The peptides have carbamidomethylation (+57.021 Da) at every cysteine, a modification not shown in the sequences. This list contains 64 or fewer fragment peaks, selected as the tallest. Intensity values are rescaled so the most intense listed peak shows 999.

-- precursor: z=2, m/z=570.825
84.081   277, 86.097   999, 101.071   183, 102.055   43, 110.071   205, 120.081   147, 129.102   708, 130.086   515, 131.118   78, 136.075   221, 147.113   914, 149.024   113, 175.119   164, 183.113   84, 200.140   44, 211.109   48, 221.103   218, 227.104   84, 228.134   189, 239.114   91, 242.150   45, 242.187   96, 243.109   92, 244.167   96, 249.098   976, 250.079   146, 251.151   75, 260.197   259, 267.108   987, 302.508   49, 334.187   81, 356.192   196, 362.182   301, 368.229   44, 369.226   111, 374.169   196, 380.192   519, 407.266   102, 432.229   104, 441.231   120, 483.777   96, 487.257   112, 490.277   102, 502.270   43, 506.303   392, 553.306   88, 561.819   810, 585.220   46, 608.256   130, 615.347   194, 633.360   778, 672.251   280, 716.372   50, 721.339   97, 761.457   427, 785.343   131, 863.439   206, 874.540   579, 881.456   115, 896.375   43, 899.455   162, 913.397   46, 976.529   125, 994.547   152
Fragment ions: y1 +K at 147.113, y2 +I at 260.197, y3 +F at 407.266, y5 +PE at 633.360, y6 +K at 761.457, y7 +L at 874.540, y8(2+) +H at 506.303, b2 +EH at 267.108, b3 +L at 380.192, b7 at 881.456, b7(2+) at 441.231, b8 +I at 994.547, y1-H2O at 129.102, y1-NH3 at 130.086, y2-H2O at 242.187, y5-H2O at 615.347, b2-H2O at 249.098, b3-H2O at 362.182, b4-H2O at 490.277, b6-H2O at 716.372, b7-H2O at 863.439, b7-H2O(2+) at 432.229, b8-H2O at 976.529, a1 at 102.055, a2 at 239.114, precursor-H2O(2+) at 561.819, PE internal at 227.104, HL internal at 251.151, PEF internal at 374.169, PEFI internal at 487.257, KPEF internal at 502.270, imm K-NH3 at 84.081, imm L/I at 86.097, imm H at 110.071, imm F at 120.081
Top hit: EHLKPEFIK
ID confidence: confident, 99%
Formula: C54H85N13O14
Matched intensity: 78%
Taxon: Nasonia vitripennis
Precursor neutral mass: 1139.635 Da

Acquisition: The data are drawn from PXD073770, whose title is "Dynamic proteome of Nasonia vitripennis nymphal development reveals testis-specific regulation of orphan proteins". The sample material stems from Nasonia vitripennis. The peptides result from digestion with trypsin. Instrument used: Q Exactive HF.